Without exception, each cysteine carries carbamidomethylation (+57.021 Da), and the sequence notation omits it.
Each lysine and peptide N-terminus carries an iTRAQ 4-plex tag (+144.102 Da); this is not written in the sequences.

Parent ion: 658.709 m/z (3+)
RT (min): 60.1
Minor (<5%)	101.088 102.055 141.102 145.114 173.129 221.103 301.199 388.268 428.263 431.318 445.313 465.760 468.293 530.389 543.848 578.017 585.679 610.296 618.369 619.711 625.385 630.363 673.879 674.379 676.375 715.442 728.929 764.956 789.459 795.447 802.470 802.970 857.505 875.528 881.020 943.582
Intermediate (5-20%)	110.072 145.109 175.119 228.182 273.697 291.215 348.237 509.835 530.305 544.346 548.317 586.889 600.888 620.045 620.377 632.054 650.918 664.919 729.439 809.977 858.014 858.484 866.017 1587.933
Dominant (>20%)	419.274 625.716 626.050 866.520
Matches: {"LKSKES(+79.97)LQEAGK": "99%"}
Formula: C72[13C]12H149N20[15N]4O27P | Calculated monoisotopic mass: 1973.1046 Da | Bond coverage: 9 of 11 | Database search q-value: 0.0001 | Source protein: Monocarboxylate transporter 1 (Slc16a1, P53986) | Protein positions: 208-219 | Protein's organism: Mus musculus | Observed mass: 1973.105 Da | Stretches of unproven order: L1-K2, S3-K4
Annotated peaks:
m/z 102.055: Imm-E
m/z 145.109: whole tag
m/z 291.215: y1+
m/z 348.237: y2+
m/z 419.274: y3+
m/z 445.313: b4++
m/z 509.835: b5++
m/z 530.305: y4-H2O+
m/z 530.389: b2+
m/z 544.346: b6-H3PO4++
m/z 548.317: y4+
m/z 600.888: b7-H3PO4++
m/z 626.050: precursor-H3PO4+++
m/z 630.363: y9-H3PO4++
m/z 664.919: b8-H3PO4++
m/z 673.879: y10-H3PO4++
m/z 674.379: y10-H3PO4++ M+1
m/z 676.375: y5+
m/z 729.439: b9-H3PO4++
m/z 764.956: b10-H3PO4++
m/z 789.459: y6+
m/z 809.977: y11-H3PO4++
m/z 858.484: y7-H3PO4+

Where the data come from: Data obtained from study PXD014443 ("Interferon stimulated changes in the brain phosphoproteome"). The sample derives from Mus musculus. Conditions of this sample: material: primary astrocytes; extract: singly phosphorylated peptides; fraction: 2. Protease for the digest: trypsin. Analysis was carried out on Q Exactive.